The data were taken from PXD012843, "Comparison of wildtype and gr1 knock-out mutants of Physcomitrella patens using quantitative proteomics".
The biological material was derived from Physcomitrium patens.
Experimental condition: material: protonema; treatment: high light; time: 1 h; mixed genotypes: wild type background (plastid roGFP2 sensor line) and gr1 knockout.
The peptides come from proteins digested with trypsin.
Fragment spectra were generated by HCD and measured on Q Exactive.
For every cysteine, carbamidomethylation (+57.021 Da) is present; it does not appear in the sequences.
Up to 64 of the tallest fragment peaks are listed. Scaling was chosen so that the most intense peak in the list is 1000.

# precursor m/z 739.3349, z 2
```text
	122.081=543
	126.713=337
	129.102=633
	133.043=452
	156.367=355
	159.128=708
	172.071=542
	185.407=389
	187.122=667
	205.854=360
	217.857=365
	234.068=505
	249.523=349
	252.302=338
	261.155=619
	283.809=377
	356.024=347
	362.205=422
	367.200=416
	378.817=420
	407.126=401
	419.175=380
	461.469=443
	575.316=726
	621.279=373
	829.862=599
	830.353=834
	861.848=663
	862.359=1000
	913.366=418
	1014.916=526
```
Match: GNCDDELVNVTNK
Conf.: likely, 80%
Ion assignments: 129.102 -> y1-H2O; 133.043 -> immonium C(cam); 172.071 -> b2; 261.155 -> y2; 362.205 -> y3; 575.316 -> y5